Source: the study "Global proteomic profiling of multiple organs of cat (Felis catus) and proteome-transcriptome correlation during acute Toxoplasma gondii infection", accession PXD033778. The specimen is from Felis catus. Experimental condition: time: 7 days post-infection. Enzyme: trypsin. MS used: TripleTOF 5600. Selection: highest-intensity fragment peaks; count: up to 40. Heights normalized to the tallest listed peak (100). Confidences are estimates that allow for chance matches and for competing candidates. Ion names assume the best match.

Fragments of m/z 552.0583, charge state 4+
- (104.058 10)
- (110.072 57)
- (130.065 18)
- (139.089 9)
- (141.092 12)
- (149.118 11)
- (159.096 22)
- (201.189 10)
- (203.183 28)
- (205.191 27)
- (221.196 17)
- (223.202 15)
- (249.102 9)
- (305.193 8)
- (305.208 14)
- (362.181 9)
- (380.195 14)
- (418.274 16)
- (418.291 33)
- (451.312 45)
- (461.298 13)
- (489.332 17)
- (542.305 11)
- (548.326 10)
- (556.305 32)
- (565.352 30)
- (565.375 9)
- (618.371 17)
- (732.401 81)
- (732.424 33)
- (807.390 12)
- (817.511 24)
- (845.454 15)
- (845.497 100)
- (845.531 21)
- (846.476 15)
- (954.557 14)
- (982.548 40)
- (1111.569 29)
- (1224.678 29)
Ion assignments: y1 451.312, y2 565.352, b1 418.291, b2 489.332, b3 618.371, b4 732.424, b5 845.497, b6 982.548, b7(2+) 556.305, b8 1224.678, y2-NH3 548.326, a6 954.557, imm(H) 110.072, intact tag 305.208
Call: [+304.2054]-LAENIHELWVMNK[+304.2054] - very high, 99%
PTMs: an iTRAQ 8-plex tag on the N-terminus and an iTRAQ 8-plex tag on K13; Elemental formula: C86[13C]14H161N25[15N]2O26S; Precursor error: -8.9 ppm; Matched intensity: 50%; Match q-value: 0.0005